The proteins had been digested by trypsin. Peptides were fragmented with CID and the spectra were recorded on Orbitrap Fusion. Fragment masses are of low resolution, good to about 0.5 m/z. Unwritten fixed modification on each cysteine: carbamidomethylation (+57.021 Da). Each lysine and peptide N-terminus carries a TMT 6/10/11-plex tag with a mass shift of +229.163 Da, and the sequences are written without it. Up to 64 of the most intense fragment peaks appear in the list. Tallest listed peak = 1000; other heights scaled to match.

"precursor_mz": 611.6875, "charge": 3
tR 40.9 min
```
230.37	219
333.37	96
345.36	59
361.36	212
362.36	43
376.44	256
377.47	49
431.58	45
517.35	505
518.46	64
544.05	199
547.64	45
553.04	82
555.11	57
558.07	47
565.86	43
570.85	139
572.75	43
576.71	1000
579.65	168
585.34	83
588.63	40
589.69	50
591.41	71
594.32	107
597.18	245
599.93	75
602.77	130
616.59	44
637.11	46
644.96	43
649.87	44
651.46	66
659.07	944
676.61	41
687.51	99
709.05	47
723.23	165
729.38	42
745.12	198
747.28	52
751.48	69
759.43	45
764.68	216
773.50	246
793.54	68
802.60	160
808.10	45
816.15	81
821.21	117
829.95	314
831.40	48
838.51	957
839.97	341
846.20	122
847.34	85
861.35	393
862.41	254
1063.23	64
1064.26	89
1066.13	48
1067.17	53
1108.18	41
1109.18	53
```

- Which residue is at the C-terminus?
  Arginine (R).

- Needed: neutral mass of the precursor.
  1832.041 Da, i.e. (m/z − 1.00728) × 3.

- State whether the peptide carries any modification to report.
  Nope.

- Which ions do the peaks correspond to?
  [(345.36, "b1"), (517.35, "y5"), (518.46, "y5 isotope"), (544.05, "b6^2+ or y8-18^2+"), (553.04, "y8^2+"), (585.34, "b7-18^2+"), (594.32, "b7^2+"), (659.07, "y10^2+ or b8^2+"), (687.51, "b9^2+"), (723.23, "b10^2+"), (729.38, "b5"), (745.12, "y12^2+"), (747.28, "y7"), (764.68, "b11-18^2+"), (773.50, "b11^2+"), (821.21, "b12-18^2+"), (829.95, "b12^2+")]

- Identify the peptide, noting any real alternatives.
  DGDVIKTEGATLR - 99%

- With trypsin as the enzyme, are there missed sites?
  1 missed: after K6.

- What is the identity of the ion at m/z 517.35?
  The peak at m/z 517.35 is assigned to y5, which represents the last 5 residues (GATLR), charge 1+.

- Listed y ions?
  y5, y7, y8 and y12.